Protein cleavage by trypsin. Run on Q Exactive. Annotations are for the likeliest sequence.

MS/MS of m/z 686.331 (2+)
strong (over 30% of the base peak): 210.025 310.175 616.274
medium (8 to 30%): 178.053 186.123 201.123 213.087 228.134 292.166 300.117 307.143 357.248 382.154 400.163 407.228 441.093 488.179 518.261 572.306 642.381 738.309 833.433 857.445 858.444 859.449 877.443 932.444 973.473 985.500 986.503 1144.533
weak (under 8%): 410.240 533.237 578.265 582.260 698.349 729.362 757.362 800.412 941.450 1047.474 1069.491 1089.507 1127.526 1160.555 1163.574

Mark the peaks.
y2 +YK = 310.175, y3 +P = 407.228, y5 +YQ = 698.349, y7 +SF = 932.444, y8 +D = 1047.474, y9 +P = 1144.533, b2 +VQ = 228.134, y2-H2O = 292.166, y4-NH3 = 518.261, internal-PDS = 300.117, internal-PDSFYQ = 738.309

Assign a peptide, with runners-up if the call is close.
1) VQPDSFYQPYK - very strong, 99%

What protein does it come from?
Fibrinogen beta chain (LOC106578170, A0A1S3NAJ7), residues 253 to 263 (other genes whose proteins hold it: 1).

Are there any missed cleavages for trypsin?
No missed cleavages.

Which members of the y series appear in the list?
y2, y3, y5, y7, y8 and y9.